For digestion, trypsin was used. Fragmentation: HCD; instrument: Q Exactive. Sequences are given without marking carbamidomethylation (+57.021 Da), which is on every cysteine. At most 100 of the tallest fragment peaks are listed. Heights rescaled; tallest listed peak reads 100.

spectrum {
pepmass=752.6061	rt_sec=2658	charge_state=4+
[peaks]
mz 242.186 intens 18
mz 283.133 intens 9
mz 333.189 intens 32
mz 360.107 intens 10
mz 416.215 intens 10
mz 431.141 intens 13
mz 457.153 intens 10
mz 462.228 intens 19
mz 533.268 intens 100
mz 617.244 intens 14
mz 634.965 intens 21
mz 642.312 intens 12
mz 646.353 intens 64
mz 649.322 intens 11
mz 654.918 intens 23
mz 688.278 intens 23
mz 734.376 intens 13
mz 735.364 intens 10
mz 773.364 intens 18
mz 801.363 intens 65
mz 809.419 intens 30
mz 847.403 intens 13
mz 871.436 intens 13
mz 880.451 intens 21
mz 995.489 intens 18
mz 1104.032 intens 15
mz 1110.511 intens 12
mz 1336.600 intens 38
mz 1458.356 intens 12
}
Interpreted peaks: 333.189 [y(3)] | 462.228 [y(4)] | 533.268 [y(5)] | 646.353 [y(6)] | 809.419 [y(7)] | 880.451 [y(8)] | 995.489 [y(9)] | 1110.511 [y(10)] | 1336.600 [y(12)] | 1104.032 [y(20)^2] | 617.244 [b(5)] | 688.278 [b(6)] | 801.363 [b(7)] | 773.364 [a(7)] | 360.107 [int(DED)] | 416.215 [int(ADKT)] | 431.141 [int(DEDA)] | 642.312 [int(PTEADK)]
Best hit: KEDEDALPTEADKTKPEDDAYLAETGR (very likely)
Elemental formula: C126H199N33O52 | Calculated mass: 3006.3942 Da | Bond coverage: 12 of 26 | Order not shown by the fragments: K1-D5, P8-K15, P16-E17, T25-R27